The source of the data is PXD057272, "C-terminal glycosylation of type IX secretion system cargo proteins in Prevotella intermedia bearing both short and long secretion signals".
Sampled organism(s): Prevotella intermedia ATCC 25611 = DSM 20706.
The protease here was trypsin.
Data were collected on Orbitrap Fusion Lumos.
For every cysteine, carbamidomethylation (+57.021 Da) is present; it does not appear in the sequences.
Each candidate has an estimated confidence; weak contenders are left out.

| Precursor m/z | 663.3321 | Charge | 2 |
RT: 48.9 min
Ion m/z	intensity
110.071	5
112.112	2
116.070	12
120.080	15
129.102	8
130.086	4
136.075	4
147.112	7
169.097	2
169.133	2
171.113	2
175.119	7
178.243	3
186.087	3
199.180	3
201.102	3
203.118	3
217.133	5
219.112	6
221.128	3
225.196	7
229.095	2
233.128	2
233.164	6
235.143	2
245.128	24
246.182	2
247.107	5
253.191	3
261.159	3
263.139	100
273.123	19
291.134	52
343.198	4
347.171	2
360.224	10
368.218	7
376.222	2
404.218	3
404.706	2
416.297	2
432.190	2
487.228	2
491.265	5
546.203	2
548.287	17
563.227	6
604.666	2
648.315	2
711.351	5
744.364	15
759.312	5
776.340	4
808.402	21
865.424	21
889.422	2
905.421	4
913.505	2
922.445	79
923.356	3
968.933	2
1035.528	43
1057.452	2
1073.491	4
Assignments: 263.139 [a2] | 922.445 [y9] | 291.134 [b2] | 1035.528 [y10] | 808.402 [y7] | 865.424 [y8] | 273.123 [b2-18] | 548.287 [y5] | 120.080 [imm F] | 116.070 [a1] | 360.224 [y3] | 129.102 [y1-18] | 147.112 [y1] | 563.227 [PYGMN internal] | 233.164 [FL-28 internal] | 491.265 [y4] | 711.351 [y6] | 136.075 [imm Y] | 905.421 [y9-17] | 130.086 [y1-17] | 343.198 [y3-17] | 404.218 [b3] | 261.159 [FL internal] | 404.706 [y7^2] | 171.113 [LG internal] | 376.222 [a3] | 246.182 [y2]
Candidate: [Acetyl]-TFLGGPYGMNVK (80%)